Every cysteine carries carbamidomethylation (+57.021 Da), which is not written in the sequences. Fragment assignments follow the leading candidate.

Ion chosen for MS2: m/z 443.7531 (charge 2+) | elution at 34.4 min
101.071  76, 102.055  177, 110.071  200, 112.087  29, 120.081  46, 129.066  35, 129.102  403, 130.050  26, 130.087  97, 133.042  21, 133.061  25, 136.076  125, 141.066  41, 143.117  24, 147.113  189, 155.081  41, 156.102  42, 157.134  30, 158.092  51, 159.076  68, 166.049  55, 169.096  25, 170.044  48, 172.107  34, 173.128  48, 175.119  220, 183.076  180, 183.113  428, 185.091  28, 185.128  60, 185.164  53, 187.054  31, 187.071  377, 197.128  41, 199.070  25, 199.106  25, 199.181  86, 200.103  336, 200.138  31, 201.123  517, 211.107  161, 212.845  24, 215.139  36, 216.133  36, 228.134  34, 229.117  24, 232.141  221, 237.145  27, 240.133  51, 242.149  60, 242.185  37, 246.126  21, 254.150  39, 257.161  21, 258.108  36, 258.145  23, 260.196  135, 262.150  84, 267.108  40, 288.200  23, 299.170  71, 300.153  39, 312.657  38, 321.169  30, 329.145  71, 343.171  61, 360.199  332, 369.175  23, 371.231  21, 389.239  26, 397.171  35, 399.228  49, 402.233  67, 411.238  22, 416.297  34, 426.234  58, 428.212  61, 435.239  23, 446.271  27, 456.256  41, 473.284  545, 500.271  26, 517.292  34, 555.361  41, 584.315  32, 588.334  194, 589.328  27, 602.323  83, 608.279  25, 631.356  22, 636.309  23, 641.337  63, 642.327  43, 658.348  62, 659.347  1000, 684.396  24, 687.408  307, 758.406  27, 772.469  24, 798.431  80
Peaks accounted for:
- immonium Q, 101.07
- immonium E, 102.06
- y1-H2O, 129.10
- y1-NH3, 130.09
- y1, 147.11
- a2, 172.11
- b2-NH3, 183.08
- b2, 200.10
- y2-H2O, 242.19
- y2, 260.20
- b3, 299.17
- y3-H2O, 371.23
- y3, 389.24
- y7-H2O^2, 399.23
- parent-NH3^2, 435.24
- y4-NH3, 500.27
- y4, 517.29
- y5, 588.33
- y6, 687.41
- y7-NH3, 798.43
Hits:
  AQVAQELK, probability 99%
Modifications: none; Elemental formula: C38H67N11O13; Monoisotopic mass: 885.4920 Da; Matched intensity: 27%; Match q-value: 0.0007; Species: Mus musculus; Residues whose order the peaks leave open: A1-Q2

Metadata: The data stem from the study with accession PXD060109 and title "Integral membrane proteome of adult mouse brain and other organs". Source organism: Mus musculus. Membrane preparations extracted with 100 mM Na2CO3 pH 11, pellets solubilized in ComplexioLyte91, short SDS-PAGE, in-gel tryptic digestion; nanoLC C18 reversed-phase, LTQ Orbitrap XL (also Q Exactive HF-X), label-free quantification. Recorded for this sample: genotype: wild type; material: intestine; extract: integral membrane fraction (carbonate-extracted); time: adult. Proteins were cut into peptides with trypsin.